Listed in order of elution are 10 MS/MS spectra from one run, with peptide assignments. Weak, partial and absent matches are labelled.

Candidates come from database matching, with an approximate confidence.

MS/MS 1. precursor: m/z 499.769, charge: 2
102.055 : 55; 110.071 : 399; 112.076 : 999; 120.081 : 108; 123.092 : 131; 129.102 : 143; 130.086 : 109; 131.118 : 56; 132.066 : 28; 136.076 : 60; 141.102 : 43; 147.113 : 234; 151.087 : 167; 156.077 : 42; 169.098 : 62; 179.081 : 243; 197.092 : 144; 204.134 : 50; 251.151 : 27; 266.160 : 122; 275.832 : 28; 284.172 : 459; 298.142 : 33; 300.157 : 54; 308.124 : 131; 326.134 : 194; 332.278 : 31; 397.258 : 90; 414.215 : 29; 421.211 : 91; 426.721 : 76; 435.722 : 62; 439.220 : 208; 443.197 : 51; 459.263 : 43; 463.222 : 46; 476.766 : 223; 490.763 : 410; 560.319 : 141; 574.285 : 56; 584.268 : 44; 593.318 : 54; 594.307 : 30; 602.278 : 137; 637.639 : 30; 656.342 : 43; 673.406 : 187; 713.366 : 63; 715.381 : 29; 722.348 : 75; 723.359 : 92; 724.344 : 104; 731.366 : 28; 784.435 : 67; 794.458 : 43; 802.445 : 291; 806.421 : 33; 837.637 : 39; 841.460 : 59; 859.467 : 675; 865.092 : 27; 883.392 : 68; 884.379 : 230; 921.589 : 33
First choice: [Acetyl]-PGELYIHK (prob. 99%)
Peak identities:
* 102.055 = imm. E
* 110.071 = imm. H
* 112.076 = a1
* 129.102 = y1-H2O
* 130.086 = y1-NH3
* 136.076 = imm. Y
* 147.113 = y1
* 169.098 = a2
* 179.081 = b2-H2O
* 197.092 = b2
* 251.151 = int. IH
* 266.160 = y2-H2O
* 284.172 = y2
* 298.142 = a3
* 300.157 = int. GEL
* 308.124 = b3-H2O
* 326.134 = b3
* 397.258 = y3
* 414.215 = int. YIH
* 421.211 = b4-H2O
* 426.721 = b7 2+
* 439.220 = b4
* 463.222 = int. GELY
* 490.763 = prec-H2O 2+
* 560.319 = y4
* 574.285 = a5
* 584.268 = b5-H2O
* 602.278 = b5
* 673.406 = y5
* 784.435 = y6-H2O
* 802.445 = y6
* 841.460 = y7-H2O
* 859.467 = y7

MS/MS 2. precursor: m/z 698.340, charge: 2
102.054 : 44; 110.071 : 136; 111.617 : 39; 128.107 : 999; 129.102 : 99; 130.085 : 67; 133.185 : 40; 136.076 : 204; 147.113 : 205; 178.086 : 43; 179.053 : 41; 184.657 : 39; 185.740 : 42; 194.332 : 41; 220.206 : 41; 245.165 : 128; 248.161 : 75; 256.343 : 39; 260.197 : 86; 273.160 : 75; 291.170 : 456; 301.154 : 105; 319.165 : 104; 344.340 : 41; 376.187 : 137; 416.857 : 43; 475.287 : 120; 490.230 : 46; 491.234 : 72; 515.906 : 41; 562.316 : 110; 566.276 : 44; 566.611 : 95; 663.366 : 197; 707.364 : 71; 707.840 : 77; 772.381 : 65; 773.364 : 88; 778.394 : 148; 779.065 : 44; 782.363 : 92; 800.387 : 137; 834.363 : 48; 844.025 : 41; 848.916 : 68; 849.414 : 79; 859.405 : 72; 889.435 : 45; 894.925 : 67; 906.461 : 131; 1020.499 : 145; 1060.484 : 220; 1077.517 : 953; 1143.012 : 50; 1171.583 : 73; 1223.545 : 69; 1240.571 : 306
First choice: [Acetyl]-IYGNQDTSSQLK (prob. 99%)
Peak identities:
* 128.107 = a1
* 129.102 = y1-H2O
* 130.085 = y1-NH3
* 136.076 = imm. Y
* 147.113 = y1
* 260.197 = y2
* 291.170 = a2
* 301.154 = b2-H2O
* 319.165 = b2
* 376.187 = b3
* 475.287 = y4
* 490.230 = b4
* 562.316 = y5
* 663.366 = y6
* 778.394 = y7
* 834.363 = b7
* 889.435 = y8-NH3
* 906.461 = y8
* 1020.499 = y9
* 1060.484 = y10-NH3
* 1077.517 = y10
* 1223.545 = y11-NH3
* 1240.571 = y11

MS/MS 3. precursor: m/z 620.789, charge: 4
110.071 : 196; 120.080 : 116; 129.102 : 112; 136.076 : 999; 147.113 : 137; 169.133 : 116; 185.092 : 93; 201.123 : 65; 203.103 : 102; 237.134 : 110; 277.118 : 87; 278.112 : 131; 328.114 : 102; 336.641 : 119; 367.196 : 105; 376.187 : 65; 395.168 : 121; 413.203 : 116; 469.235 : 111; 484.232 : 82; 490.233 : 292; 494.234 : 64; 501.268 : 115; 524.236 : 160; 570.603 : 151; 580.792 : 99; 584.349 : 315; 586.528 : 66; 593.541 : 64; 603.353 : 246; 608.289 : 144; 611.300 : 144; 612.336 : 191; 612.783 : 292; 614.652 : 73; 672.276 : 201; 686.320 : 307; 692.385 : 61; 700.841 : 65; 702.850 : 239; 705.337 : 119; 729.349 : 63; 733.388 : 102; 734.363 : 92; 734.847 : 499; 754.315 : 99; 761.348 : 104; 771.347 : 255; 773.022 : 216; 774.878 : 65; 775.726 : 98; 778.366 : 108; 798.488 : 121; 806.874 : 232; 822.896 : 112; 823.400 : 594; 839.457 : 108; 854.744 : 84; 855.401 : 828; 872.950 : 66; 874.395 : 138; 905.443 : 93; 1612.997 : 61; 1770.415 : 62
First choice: YNEQHVPGSPFTARVTGDDSM[Oxidation]R (prob. 90%)
Peak identities:
* 110.071 = imm. H
* 120.080 = imm. F
* 136.076 = imm. Y
* 185.092 = int. SP
* 201.123 = int. VT
* 237.134 = int. HV
* 278.112 = b2
* 336.641 = b5 2+
* 395.168 = int. EQH
* 490.233 = y13 3+
* 494.234 = int. EQHV
* 570.603 = y16 3+
* 580.792 = y11-CH4SO 2+
* 612.783 = y11 2+
* 672.276 = b5
* 686.320 = y12 2+
* 702.850 = y13-CH4SO 2+
* 734.847 = y13 2+
* 754.315 = b6-NH3
* 771.347 = b6
* 773.022 = y21 3+
* 774.878 = y15-CH4SO 2+
* 778.366 = y14 2+
* 806.874 = y15 2+
* 823.400 = y16-CH4SO 2+
* 855.401 = y16 2+

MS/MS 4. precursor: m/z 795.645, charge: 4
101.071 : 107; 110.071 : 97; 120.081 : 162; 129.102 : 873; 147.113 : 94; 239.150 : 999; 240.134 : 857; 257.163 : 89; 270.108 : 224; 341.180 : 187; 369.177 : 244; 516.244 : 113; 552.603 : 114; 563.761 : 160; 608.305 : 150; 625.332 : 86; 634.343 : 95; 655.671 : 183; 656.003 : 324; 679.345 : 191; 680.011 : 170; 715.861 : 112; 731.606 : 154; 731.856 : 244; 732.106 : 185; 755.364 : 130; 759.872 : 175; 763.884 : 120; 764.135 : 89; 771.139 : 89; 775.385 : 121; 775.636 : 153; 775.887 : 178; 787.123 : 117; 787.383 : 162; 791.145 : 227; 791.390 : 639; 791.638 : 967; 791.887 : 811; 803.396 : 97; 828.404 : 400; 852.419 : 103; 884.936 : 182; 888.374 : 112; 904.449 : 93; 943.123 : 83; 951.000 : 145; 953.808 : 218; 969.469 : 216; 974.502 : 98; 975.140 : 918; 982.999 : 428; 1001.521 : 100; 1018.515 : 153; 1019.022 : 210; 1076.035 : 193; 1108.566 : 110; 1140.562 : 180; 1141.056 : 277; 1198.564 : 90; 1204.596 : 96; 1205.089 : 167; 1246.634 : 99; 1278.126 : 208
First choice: QKPDGVFQEDAPVIHQEM[Oxidation]IGGLRNNNEK (prob. 90%)
Peak identities:
* 101.071 = a1
* 110.071 = imm. H
* 120.081 = b2-H2O 2+
* 129.102 = y1-H2O
* 147.113 = y1
* 239.150 = b2-H2O
* 240.134 = b2-NH3
* 257.163 = b2
* 270.108 = int. PDG
* 369.177 = int. PDGV
* 516.244 = int. PDGVF
* 552.603 = y14 3+
* 563.761 = b10-H2O 2+
* 608.305 = b6-NH3
* 625.332 = b6
* 655.671 = y17 3+
* 656.003 = y17 3+ 13C
* 679.345 = y18 3+
* 731.606 = y26 4+
* 731.856 = y26 4+ 13C
* 732.106 = y26 4+ 13C2
* 755.364 = b7-NH3
* 759.872 = y13 2+
* 791.145 = prec-H2O 4+
* 791.390 = prec-NH3 4+
* 791.638 = prec-NH3 4+ 13C
* 791.887 = prec-NH3 4+ 13C2
* 803.396 = y21 3+
* 828.404 = y14 2+
* 852.419 = y22 3+
* 884.936 = y15 2+
* 904.449 = y24 3+
* 951.000 = y17-CH4SO 2+
* 974.502 = y17-NH3 2+
* 975.140 = y26 3+
* 982.999 = y17 2+
* 1001.521 = y9
* 1018.515 = y18 2+
* 1019.022 = y18 2+ 13C
* 1076.035 = y19 2+
* 1108.566 = y20-CH4SO 2+
* 1140.562 = y20 2+
* 1141.056 = y20 2+ 13C
* 1204.596 = y21 2+
* 1205.089 = y21 2+ 13C
* 1278.126 = y22 2+

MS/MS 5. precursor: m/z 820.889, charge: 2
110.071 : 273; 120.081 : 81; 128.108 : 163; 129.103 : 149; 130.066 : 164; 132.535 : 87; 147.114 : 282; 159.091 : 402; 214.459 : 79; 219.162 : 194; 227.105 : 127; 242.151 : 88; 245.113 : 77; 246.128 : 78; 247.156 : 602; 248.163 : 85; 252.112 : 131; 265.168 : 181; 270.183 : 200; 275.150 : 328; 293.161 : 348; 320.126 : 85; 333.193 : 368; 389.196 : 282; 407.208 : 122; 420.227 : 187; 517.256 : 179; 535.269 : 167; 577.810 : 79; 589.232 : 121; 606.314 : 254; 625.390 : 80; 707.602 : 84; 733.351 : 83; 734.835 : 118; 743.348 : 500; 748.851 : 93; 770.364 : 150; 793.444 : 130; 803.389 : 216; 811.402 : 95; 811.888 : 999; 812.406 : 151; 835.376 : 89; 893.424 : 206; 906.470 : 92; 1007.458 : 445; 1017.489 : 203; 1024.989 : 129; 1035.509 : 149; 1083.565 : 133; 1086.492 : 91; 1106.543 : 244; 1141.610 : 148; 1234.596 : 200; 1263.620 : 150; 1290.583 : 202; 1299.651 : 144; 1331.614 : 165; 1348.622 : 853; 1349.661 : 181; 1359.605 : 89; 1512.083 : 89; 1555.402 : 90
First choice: [Acetyl]-LHNQVNGTEWSWK (prob. 90%)
Peak identities:
* 110.071 = imm. H
* 128.108 = a1
* 129.103 = y1-H2O
* 147.114 = y1
* 159.091 = imm. W
* 252.112 = int. HN
* 265.168 = a2
* 275.150 = b2-H2O
* 293.161 = b2
* 333.193 = y2
* 389.196 = b3-H2O
* 407.208 = b3
* 420.227 = y3
* 517.256 = b4-H2O
* 535.269 = b4
* 606.314 = y4
* 734.835 = y12-NH3 2+
* 743.348 = y12 2+
* 811.888 = prec-H2O 2+
* 893.424 = y7
* 1007.458 = y8
* 1017.489 = b9-H2O
* 1035.509 = b9
* 1106.543 = y9
* 1234.596 = y10
* 1290.583 = b11-H2O
* 1331.614 = y11-NH3
* 1348.622 = y11

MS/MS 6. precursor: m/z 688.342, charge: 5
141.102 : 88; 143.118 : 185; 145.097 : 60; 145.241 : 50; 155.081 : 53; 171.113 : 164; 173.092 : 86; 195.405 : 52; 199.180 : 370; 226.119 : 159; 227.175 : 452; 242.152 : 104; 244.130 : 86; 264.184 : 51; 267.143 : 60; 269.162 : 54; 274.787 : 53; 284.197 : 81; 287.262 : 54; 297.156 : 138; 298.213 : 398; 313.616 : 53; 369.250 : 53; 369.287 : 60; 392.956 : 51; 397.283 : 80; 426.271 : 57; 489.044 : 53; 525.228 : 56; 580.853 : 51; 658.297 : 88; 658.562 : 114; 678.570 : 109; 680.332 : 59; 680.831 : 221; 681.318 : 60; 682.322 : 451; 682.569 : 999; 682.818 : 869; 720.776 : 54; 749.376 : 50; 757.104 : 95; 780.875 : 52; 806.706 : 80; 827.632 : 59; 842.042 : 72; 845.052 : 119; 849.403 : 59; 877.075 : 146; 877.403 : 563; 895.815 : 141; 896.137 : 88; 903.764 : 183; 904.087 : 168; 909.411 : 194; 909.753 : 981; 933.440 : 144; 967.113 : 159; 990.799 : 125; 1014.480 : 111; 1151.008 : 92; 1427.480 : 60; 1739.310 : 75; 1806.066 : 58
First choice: LLAVAATAPPDAPNREEVFDERAANFENHSGK isolated at M+1 (prob. 45%) / LLAVAATAPPDAPN[Deamidated]REEVFDERAANFENHSGK (prob. 10%)
A deamidated peptide is hard to tell from a heavier isotope of the unmodified one.
Peak identities, taking the likeliest candidate:
* 199.180 = a2
* 227.175 = b2
* 298.213 = b3
* 369.287 = a4
* 397.283 = b4
* 680.332 = y12 2+
* 680.831 = y12 2+ 13C
* 877.075 = y23 3+
* 877.403 = y23 3+ 13C
* 909.411 = y24 3+
* 909.753 = y24 3+ 13C

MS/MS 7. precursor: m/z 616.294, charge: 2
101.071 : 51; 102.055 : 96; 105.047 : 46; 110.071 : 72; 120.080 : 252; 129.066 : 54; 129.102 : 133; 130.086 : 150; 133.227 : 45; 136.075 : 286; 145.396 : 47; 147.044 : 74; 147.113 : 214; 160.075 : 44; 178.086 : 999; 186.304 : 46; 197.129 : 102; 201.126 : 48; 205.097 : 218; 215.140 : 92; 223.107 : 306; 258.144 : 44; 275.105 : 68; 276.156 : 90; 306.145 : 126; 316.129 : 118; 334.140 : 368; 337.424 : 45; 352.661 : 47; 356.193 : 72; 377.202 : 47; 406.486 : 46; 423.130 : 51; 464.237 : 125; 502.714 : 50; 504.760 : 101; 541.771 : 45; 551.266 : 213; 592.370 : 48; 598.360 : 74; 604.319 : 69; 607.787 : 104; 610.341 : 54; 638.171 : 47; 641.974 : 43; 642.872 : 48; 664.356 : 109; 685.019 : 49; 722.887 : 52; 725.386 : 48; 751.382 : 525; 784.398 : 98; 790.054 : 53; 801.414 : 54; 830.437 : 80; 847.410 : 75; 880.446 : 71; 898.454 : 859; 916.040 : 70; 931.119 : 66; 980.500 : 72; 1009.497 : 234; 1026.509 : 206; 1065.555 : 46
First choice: [Acetyl]-YQFSLSSTEK (prob. 99%)
Peak identities:
* 101.071 = imm. Q
* 102.055 = imm. E
* 120.080 = imm. F
* 129.102 = y1-H2O
* 130.086 = y1-NH3
* 136.075 = imm. Y
* 147.113 = y1
* 178.086 = a1
* 201.126 = int. SL
* 258.144 = y2-H2O
* 276.156 = y2
* 306.145 = a2
* 316.129 = b2-H2O
* 334.140 = b2
* 377.202 = y3
* 464.237 = y4
* 504.760 = y9-H2O 2+
* 551.266 = y5
* 607.787 = prec-NH3 2+
* 664.356 = y6
* 751.382 = y7
* 880.446 = y8-H2O
* 898.454 = y8
* 1009.497 = y9-NH3
* 1026.509 = y9

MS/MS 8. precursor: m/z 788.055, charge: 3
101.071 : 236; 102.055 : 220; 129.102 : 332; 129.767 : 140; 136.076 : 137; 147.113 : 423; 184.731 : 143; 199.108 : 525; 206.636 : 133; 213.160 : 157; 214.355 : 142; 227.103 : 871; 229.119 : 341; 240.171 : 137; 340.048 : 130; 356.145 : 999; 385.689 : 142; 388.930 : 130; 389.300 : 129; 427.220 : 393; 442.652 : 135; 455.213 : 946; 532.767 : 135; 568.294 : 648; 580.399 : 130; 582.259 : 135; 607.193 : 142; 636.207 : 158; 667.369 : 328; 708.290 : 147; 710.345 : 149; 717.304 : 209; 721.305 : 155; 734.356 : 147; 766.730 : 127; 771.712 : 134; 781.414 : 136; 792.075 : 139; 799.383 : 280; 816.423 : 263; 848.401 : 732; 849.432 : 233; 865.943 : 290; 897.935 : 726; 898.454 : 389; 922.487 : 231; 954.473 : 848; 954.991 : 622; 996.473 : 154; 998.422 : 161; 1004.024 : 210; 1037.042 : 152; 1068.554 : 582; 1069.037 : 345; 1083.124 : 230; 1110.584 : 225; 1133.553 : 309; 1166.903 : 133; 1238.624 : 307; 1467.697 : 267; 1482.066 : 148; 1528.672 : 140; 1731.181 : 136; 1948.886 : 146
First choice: PEEVLVVENDQGEVVREFM[Oxidation]K (prob. 90%)
Peak identities:
* 101.071 = imm. Q
* 102.055 = imm. E
* 129.102 = y1-H2O
* 147.113 = y1
* 199.108 = a2
* 213.160 = int. VL
* 227.103 = b2
* 229.119 = int. EV
* 356.145 = b3
* 427.220 = a4
* 455.213 = b4
* 568.294 = b5
* 667.369 = b6
* 734.356 = y12 2+
* 766.730 = prec-CH4SO 3+
* 848.401 = y14 2+
* 865.943 = y15-CH4SO 2+
* 897.935 = y15 2+
* 922.487 = y16-CH4SO 2+
* 954.473 = y16 2+
* 1004.024 = y17 2+
* 1068.554 = y18 2+
* 1238.624 = y10
* 1467.697 = y12

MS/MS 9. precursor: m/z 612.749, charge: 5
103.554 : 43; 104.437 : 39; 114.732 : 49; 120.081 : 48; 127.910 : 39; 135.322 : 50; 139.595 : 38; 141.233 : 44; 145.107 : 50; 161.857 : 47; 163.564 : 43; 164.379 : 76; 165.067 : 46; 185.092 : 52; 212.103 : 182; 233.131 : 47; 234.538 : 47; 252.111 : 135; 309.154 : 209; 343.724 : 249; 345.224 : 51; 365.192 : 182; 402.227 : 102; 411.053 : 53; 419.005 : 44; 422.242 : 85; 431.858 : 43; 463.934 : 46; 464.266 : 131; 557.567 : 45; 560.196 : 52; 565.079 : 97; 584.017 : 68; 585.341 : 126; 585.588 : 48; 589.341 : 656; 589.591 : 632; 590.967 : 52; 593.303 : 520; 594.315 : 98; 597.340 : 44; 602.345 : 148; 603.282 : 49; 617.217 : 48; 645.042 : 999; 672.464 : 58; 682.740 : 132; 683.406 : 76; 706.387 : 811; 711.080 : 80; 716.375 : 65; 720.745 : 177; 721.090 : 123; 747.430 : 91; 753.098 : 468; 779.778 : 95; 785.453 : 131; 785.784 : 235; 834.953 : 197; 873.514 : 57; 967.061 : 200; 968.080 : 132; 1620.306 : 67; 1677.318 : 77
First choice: NHLVEIPPNLPSSLVELRIHDNRIRK (prob. 90%)
Peak identities:
* 185.092 = int. PS
* 212.103 = int. PN
* 252.111 = b2
* 309.154 = int. PPN
* 343.724 = y5 2+
* 365.192 = b3
* 402.227 = b7 2+
* 422.242 = int. IPPN
* 464.266 = b4
* 593.303 = b5
* 645.042 = y16 3+
* 682.740 = y17 3+
* 706.387 = b6
* 720.745 = y18 3+
* 753.098 = y19 3+
* 785.453 = y20 3+
* 785.784 = y20 3+ 13C
* 967.061 = y16 2+

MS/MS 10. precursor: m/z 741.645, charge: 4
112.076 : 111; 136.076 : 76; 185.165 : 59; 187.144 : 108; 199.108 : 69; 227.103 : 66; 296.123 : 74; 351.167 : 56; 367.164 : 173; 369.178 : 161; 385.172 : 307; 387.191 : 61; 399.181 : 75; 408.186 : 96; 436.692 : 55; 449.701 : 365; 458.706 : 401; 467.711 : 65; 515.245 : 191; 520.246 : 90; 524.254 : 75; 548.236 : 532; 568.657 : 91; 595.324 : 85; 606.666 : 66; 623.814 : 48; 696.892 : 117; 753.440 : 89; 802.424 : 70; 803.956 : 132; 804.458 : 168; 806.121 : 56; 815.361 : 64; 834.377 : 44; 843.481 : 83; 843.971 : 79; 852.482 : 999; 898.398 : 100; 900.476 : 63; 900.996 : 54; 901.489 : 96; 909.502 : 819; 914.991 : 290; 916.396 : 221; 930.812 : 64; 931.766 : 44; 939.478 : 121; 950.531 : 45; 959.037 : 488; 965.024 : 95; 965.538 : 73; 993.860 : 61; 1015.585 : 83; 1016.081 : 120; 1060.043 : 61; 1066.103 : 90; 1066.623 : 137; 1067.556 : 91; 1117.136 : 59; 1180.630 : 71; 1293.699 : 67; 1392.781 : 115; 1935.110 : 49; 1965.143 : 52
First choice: [Acetyl]-PSSAYPSTTIVNPTIVLLQHNREQQK (prob. 99%)
Peak identities:
* 112.076 = a1
* 136.076 = imm. Y
* 199.108 = a2
* 227.103 = b2
* 296.123 = b3-H2O
* 367.164 = b4-H2O
* 385.172 = b4
* 387.191 = int. PSTT
* 515.245 = y4-NH3
* 548.236 = b5
* 568.657 = y14 3+
* 606.666 = y15 3+
* 696.892 = y11 2+
* 753.440 = y12 2+
* 802.424 = y6
* 803.956 = y13 2+
* 804.458 = y13 2+ 13C
* 806.121 = y21 3+
* 815.361 = b8-H2O
* 843.481 = y14-H2O 2+
* 843.971 = y14-NH3 2+
* 852.482 = y14 2+
* 900.996 = y15-NH3 2+
* 909.502 = y15 2+
* 916.396 = b9-H2O
* 939.478 = y7
* 950.531 = y16-NH3 2+
* 959.037 = y16 2+
* 1015.585 = y17 2+
* 1016.081 = y17 2+ 13C
* 1066.103 = y18 2+
* 1180.630 = y9
* 1293.699 = y10
* 1392.781 = y11

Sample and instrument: The sample was taken from Homo sapiens. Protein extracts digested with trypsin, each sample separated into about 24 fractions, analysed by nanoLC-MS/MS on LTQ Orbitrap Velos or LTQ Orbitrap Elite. The peptides come from proteins digested with trypsin. The data were collected using HCD fragmentation.